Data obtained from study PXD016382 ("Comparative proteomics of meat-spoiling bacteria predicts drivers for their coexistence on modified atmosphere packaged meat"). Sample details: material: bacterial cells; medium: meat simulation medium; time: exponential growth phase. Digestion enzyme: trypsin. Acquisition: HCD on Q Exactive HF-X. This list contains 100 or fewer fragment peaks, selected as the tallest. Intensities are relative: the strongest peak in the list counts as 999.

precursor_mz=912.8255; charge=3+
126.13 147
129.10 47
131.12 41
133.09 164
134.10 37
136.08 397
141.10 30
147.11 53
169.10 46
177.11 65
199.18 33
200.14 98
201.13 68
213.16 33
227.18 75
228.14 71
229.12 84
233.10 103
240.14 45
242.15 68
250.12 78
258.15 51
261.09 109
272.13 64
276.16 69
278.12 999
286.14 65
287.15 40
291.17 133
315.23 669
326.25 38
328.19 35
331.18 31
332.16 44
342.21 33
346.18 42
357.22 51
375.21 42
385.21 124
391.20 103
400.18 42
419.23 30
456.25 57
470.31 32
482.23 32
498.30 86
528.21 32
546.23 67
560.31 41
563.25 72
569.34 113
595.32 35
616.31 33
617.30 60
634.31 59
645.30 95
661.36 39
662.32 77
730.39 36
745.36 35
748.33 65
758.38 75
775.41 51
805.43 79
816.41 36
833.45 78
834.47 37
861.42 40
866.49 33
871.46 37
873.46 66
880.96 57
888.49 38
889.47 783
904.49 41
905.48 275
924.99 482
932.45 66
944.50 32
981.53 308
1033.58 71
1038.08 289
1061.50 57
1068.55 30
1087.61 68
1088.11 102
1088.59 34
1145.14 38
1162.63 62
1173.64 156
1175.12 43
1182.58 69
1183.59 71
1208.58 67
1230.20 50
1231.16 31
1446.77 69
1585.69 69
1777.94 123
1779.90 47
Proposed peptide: YNIGDVLLAPAYGNLEKPFTGQVEK
Est. probability: 0.99
Chemical formula: C126H194N30O38
Monoisotopic mass: 2735.4170 Da
Matched intensity: 66%
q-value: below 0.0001
Taxon: Leuconostoc gelidum
Fragment matches:
147.11: y1
276.16: y2
560.31: y5
661.36: y6
905.48: y8
1033.58: y9
1162.63: y10
1446.77: y13
805.43: y14++
1777.94: y16
889.47: y16++
924.99: y17++
981.53: y18++
1038.08: y19++
1087.61: y20++
1173.64: y22++
278.12: b2
391.20: b3
563.25: b5
662.32: b6
775.41: b7
888.49: b8
1231.16: b23++
129.10: y1-H2O
258.15: y2-H2O
880.96: y16-NH3++
261.09: b2-NH3
546.23: b5-NH3
645.30: b6-NH3
758.38: b7-NH3
250.12: a2
141.10: int(AP-CO)
169.10: int(AP)
199.18: int(LL-CO)
200.14: int(NI-CO)
201.13: int(VE-CO)
213.16: int(VL)
227.18: int(LL)
228.14: int(NI)
229.12: int(VE)
240.14: int(APA)
272.13: int(GDV)
286.14: int(IGD)
326.25: int(VLL)
328.19: int(DVL)
332.16: int(PAY)
346.18: int(PFT)
385.21: int(IGDV)
400.18: int(NIGD)
616.31: int(PAYGNL)
136.08: Imm-Y
1088.11: y20++ 13C